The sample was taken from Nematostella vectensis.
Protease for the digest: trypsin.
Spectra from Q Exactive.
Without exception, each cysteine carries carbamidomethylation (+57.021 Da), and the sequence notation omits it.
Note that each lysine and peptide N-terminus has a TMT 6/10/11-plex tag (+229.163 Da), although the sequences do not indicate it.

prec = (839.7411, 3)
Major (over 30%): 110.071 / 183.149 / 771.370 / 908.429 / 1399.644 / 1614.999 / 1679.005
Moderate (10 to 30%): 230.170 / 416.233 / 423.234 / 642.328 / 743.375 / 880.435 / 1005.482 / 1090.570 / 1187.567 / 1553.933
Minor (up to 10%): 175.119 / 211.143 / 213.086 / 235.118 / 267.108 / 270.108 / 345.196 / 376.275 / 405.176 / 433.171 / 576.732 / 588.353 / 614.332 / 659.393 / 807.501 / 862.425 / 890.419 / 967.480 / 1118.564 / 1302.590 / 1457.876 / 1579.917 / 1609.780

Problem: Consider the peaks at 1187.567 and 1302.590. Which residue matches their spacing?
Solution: The difference is 115.023, which corresponds to aspartate (D), residue mass 115.027.

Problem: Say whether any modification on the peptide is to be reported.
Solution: The answer is no.

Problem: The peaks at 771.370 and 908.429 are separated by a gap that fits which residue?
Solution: Gap of 137.059 observed, consistent with residue mass 137.059 for histidine (H).

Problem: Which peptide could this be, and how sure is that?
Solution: DAPEEHPIPDGYQTSLDTFR [very strong, 99%]

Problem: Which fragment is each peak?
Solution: Imm-H (110.071) | y1 (175.119) | int. PI-28 (183.149) | int. PI (211.143) | int. PD (213.086) | tag ion (230.170) | int. HP (235.118) | int. EH (267.108) | int. PDG (270.108) | b1 (345.196) | b2 (416.233) | y3 (423.234) | int. PDGY (433.171) | a4 (614.332) | b4 (642.328) | a5 (743.375) | b5 (771.370) | a6 (880.435) | b14(2+) (890.419) | b6 (908.429) | y8 (967.480) | b7 (1005.482) | a8 (1090.570) | b8 (1118.564) | y10 (1187.567) | y11 (1302.590) | y12 (1399.644) | y14 (1609.780)

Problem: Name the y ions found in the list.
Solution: y1, y3, y8, y10, y11, y12 and y14.